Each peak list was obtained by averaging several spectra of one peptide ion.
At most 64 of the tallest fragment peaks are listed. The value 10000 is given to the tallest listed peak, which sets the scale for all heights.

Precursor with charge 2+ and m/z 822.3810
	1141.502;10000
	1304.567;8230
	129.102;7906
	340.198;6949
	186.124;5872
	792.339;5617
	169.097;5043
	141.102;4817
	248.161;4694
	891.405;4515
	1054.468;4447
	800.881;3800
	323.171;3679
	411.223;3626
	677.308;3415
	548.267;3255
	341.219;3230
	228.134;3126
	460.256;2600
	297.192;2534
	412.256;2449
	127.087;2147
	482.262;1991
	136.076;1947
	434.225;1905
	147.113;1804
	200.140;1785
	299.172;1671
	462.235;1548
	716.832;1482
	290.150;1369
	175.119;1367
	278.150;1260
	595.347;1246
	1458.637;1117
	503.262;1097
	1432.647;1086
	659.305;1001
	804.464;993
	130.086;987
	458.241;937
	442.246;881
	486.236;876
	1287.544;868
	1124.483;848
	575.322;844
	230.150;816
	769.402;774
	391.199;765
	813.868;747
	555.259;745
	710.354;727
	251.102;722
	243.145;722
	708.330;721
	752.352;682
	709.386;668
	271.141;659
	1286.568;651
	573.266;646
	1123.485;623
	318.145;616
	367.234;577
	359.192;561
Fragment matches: 147.11 is y1+ | 248.16 is y2+ | 434.23 is y4+ | 548.27 is y5+ | 677.31 is y6+ | 792.34 is y7+ | 891.41 is y8+ | 1054.47 is y9+ | 1141.50 is y10+ | 1304.57 is y11+ | 1432.65 is y12+ | 716.83 is y12++ | 752.35 is y13++ | 340.20 is b3+ | 503.26 is b4+ | 129.10 is y1-H2O+ | 130.09 is y1-NH3+ | 230.15 is y2-H2O+ | 359.19 is y3-H2O+ | 659.31 is y6-H2O+ | 1123.49 is y10-H2O+ | 1124.48 is y10-NH3+ | 1287.54 is y11-NH3+ | 323.17 is b3-NH3+ | 486.24 is b4-NH3+ | 573.27 is b5-NH3+ | 813.87 is precursor-NH3++ | 200.14 is internal AK | 251.10 is internal YS | 136.08 is Y immonium
Sequences that fit:
#1 (carb)-PAKYSYVDENGETK - possible, 50%
#2 PAK(carb)YSYVDENGETK - possible, 50%
Organism: Escherichia coli

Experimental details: Biological source: Escherichia coli. Peptide fragmentation: HCD.